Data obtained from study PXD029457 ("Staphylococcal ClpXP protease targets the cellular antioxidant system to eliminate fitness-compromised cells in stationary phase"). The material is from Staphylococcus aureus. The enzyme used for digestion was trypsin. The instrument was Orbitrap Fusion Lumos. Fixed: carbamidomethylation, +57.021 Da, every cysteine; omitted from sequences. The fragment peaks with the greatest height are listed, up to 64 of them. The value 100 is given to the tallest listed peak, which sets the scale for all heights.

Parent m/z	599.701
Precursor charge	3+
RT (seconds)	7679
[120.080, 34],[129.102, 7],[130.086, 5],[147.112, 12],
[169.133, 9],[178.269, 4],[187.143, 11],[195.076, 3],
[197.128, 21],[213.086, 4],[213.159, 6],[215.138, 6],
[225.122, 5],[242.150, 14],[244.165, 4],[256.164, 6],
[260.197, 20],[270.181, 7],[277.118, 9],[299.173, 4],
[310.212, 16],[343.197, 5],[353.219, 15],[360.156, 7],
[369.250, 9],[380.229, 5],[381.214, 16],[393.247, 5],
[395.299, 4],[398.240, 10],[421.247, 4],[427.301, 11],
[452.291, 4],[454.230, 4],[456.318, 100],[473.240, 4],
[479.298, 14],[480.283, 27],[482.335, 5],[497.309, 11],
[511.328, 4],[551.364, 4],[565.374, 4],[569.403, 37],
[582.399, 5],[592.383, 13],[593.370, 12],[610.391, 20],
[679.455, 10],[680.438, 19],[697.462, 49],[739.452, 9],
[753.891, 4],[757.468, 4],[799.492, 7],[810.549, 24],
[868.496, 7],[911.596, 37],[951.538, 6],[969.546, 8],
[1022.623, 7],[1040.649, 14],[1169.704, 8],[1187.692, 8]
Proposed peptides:
- QLGVVLFETLQLPVIK, 99%
Molecular formula: C86H145N19O22
Matched intensity: 86%
Cleavages seen: 13 of 15
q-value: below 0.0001
Fragment matches:
  120.08 imm F
  129.10 y1-H2O
  130.09 y1-NH3
  147.11 y1
  169.13 internal-PV-CO
  187.14 internal-TL-CO
  197.13 internal-PV
  213.16 internal-VL
  215.14 internal-TL
  225.12 b2-NH3
  242.15 b2
  256.16 internal-GVV
  260.20 y2
  270.18 internal-LGV
  277.12 internal-FE
  299.17 b3
  310.21 internal-LPV
  343.20 internal-TLQ
  369.25 internal-LGVV
  380.23 b4-H2O
  381.21 b4-NH3
  398.24 b4
  452.29 internal-LQLP
  456.32 y4
  479.30 b5-H2O
  480.28 b5-NH3
  497.31 b5
  569.40 y5
  582.40 a6
  592.38 b6-H2O
  593.37 b6-NH3
  610.39 b6
  680.44 y6-NH3
  697.46 y6
  739.45 b7-H2O
  757.47 b7
  810.55 y7
  868.50 b8-H2O
  911.60 y8
  969.55 b9-H2O
  1022.62 y9-H2O
  1040.65 y9
  1169.70 y10-H2O
  1187.69 y10